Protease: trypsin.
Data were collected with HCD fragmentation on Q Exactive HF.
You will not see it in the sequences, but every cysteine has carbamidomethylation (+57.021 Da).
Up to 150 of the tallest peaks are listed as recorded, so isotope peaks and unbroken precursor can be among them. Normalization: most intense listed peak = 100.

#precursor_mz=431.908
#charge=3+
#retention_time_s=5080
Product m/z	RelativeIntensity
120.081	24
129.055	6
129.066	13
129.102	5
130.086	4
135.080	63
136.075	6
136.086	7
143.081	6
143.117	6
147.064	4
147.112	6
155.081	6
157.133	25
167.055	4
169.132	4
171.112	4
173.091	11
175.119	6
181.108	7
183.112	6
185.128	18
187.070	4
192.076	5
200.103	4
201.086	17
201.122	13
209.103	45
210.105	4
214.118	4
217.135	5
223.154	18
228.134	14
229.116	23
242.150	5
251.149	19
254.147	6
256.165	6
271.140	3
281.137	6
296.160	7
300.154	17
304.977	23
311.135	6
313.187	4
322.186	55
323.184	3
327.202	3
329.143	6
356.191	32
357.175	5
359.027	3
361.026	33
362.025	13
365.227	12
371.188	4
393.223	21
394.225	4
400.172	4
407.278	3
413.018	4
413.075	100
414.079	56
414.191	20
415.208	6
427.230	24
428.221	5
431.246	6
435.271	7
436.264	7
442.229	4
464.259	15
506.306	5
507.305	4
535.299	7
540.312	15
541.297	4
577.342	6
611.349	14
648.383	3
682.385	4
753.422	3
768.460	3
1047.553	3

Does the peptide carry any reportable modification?
No.

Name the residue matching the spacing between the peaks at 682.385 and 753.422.
A gap of 71.037 fits alanine (A), residue mass 71.037.

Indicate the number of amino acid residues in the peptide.
14 amino acid residues.

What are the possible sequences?
  GAVEALAAALAHIS (very strong)

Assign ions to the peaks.
129.066: b2, 201.122: y2-18, 214.118: y4(2+), 228.134: b3, 356.191: y3, 357.175: b4, 427.230: y4, 540.312: y5, 541.297: b6, 611.349: y6, 682.385: y7, 753.422: y8

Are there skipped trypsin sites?
No missed sites.

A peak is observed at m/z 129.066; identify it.
m/z 129.066 is labelled b2, which refers to the first 2 residues (GA), charge 1+.